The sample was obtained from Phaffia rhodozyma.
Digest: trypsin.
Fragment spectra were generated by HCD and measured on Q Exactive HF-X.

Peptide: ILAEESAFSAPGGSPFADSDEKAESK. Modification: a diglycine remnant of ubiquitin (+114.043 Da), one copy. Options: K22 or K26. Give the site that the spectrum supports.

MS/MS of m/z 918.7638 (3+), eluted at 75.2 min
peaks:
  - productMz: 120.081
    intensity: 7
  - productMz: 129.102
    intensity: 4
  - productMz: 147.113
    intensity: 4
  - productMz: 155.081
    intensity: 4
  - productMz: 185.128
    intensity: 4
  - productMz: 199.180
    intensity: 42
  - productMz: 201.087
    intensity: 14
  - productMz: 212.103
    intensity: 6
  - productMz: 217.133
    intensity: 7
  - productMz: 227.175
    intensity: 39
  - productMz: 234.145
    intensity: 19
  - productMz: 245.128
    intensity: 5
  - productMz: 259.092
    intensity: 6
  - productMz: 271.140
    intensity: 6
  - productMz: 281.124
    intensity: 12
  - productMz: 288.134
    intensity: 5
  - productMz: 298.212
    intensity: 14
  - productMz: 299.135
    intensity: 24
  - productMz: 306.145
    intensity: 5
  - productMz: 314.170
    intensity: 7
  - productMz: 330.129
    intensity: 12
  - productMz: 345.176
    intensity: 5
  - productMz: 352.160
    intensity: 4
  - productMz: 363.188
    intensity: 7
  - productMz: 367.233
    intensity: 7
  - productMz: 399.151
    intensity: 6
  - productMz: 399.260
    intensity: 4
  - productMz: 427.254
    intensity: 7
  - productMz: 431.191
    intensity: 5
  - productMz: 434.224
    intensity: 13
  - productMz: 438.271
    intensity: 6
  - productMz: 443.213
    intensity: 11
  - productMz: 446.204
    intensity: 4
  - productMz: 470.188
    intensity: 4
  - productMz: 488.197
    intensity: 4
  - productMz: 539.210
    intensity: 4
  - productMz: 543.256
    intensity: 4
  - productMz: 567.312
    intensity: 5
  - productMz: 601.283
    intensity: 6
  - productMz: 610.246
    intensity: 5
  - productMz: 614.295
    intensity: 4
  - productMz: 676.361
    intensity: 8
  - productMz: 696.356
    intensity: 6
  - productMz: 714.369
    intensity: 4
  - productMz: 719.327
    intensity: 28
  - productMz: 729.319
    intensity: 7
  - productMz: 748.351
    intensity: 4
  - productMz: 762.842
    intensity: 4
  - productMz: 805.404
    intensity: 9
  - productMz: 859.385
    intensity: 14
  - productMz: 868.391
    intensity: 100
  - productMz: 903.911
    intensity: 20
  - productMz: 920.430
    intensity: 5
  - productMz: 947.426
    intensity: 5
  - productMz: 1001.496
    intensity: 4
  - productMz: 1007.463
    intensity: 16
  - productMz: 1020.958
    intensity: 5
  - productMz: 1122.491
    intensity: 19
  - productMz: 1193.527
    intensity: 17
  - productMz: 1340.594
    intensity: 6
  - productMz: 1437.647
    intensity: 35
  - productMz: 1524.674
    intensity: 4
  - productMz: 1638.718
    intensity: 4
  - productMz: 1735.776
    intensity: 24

The assignment to K22 agrees with y2 at 234.145, y3 at 363.188 and y4 at 434.224, while the assignment to K26 does not. Result: site K22, ILAEESAFSAPGGSPFADSDEK(gg)AESK.

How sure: 99%
Fragment matches:
147.113	y1
234.145	y2
363.188	y3
434.224	y4
676.361	y5
805.404	y6
920.430	y7
1007.463	y8
1122.491	y9
1193.527	y10
1340.594	y11
1437.647	y12
719.327	y12^2
1524.674	y13
762.842	y13^2
1638.718	y15
1735.776	y16
868.391	y16^2
903.911	y17^2
947.426	y18^2
1020.958	y19^2
227.175	b2
298.212	b3
427.254	b4
714.369	b7
129.102	y1-H2O
345.176	y3-H2O
859.385	y16-H2O^2
696.356	b7-H2O
1001.496	b10-H2O
199.180	a2
399.260	a4
155.081	internal PG
185.128	internal LA
201.087	internal AE
212.103	internal PGG
217.133	internal PF-CO
245.128	internal PF
259.092	internal EE
288.134	internal SAF-H2O
299.135	internal PGGS
306.145	internal SAF
314.170	internal LAE
330.129	internal AEE
431.191	internal PFAD
443.213	internal LAEE
543.256	internal PGGSPF
120.081	imm. F